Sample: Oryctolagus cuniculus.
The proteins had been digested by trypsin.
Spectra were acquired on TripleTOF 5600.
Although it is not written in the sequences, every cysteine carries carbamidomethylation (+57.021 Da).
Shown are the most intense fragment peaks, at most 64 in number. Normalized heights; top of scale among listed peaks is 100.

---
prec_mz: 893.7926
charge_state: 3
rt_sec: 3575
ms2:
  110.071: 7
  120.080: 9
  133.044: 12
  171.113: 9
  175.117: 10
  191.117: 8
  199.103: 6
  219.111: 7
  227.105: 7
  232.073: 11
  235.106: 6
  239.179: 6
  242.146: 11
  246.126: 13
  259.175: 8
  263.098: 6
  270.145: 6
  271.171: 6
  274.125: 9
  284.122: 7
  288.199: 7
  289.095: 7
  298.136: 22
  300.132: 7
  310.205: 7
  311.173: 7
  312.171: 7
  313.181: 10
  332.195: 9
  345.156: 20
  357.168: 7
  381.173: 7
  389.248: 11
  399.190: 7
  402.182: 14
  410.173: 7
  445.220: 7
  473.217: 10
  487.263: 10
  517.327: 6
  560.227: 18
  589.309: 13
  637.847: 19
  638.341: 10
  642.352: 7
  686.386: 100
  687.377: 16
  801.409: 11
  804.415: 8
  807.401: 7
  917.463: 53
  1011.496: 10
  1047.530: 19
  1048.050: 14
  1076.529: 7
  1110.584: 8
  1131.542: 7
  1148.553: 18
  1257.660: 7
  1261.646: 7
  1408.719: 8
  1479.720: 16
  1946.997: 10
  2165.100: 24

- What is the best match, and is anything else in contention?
  LGACLAFLPEAFDFVARDPAETLR 0.99

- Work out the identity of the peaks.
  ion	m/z
immonium F	120.080
immonium C(cam)	133.044
b2	171.113
y1	175.117
AF-CO internal	191.117
AF internal	219.111
AC internal	232.073
b3	242.146
y2-NH3	271.171
DPA internal	284.122
y2	288.199
GAC internal	289.095
LAF internal	332.195
ACL internal	345.156
y3	389.248
PAET internal	399.190
b4	402.182
FDF internal	410.173
y11++	637.847
y6	686.386
y7	801.409
y14++	804.415
y16++	917.463
y18++	1047.530
y10-NH3	1110.584
y11-NH3	1257.660
y17	1946.997
y19	2165.100

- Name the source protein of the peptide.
  Deaminated glutathione amidase (NIT1, G1SHF3), residues 77 to 100.

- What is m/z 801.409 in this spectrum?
  Assignment for m/z 801.409: y7, i.e. the last 7 residues (DPAETLR), charge 1+.

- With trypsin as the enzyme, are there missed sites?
  1, namely after R17.